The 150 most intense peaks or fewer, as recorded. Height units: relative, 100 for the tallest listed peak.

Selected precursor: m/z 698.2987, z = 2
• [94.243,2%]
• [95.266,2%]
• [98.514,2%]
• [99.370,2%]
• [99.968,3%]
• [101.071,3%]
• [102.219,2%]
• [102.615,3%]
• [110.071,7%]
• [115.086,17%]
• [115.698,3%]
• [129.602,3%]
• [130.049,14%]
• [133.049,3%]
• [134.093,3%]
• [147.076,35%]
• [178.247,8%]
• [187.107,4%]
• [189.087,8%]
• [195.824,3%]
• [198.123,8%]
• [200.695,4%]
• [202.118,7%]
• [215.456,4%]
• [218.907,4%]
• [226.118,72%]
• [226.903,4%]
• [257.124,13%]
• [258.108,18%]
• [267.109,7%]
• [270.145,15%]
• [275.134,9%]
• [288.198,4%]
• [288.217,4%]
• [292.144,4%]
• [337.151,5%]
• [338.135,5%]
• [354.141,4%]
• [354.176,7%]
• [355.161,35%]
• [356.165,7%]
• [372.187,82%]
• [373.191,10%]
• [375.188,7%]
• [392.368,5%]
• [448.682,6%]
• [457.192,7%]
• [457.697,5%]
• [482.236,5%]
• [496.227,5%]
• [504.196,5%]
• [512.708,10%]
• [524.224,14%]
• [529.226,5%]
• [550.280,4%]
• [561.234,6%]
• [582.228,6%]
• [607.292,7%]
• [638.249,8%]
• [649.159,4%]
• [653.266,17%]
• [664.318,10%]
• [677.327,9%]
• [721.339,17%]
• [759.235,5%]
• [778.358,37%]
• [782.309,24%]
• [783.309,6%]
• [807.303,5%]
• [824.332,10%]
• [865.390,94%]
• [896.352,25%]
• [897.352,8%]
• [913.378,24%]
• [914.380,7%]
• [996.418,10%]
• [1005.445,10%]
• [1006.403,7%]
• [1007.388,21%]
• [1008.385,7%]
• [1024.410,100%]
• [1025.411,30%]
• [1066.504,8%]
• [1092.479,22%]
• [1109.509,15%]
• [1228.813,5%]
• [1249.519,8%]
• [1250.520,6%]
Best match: AEWHEENQPQQ
Assignment confidence: 99%
Other candidates: none close
Formula: C59H82N18O22
Calculated monoisotopic mass: 1394.5851 Da
Error: -1.6 ppm
Neutral mass: 1394.583 Da
Peptide ends: one end was not made by the enzyme
Stretches of unproven order: A1-H4
Fragment annotation:
  147.076 y1
  275.134 y2
  372.187 y3
  524.224 b4
  653.266 b5
  782.309 b6
  896.352 b7
  448.682 b7²⁺
  1024.410 b8
  512.708 b8²⁺
  561.234 b9²⁺
  1249.519 b10
  130.049 y1-NH3
  257.124 y2-H2O
  258.108 y2-NH3
  354.176 y3-H2O
  355.161 y3-NH3
  482.236 y4-H2O
  1006.403 b8-H2O
  1007.388 b8-NH3
  504.196 b8-NH3²⁺
  496.227 a4
  996.418 a8
  198.123 internal-QP-CO
  226.118 internal-QP
  267.109 internal-HE
  582.228 internal-EWHE
  101.071 imm. Q
  110.071 imm. H
  356.165 y3-NH3 iso1
  373.191 y3 iso1
  783.309 b6 iso1
  897.352 b7 iso1
  1008.385 b8-NH3 iso1
  1025.411 b8 iso1
  1250.520 b10 iso1

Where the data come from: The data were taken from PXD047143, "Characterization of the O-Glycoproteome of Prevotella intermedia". The sample was prepared from Prevotella intermedia ATCC 25611 = DSM 20706. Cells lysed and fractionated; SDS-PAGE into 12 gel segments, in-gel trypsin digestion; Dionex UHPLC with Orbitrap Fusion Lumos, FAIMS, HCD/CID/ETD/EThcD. Sample details: strain: ATCC 25611. The protease here was trypsin. Mass spectrometer: Orbitrap Fusion Lumos.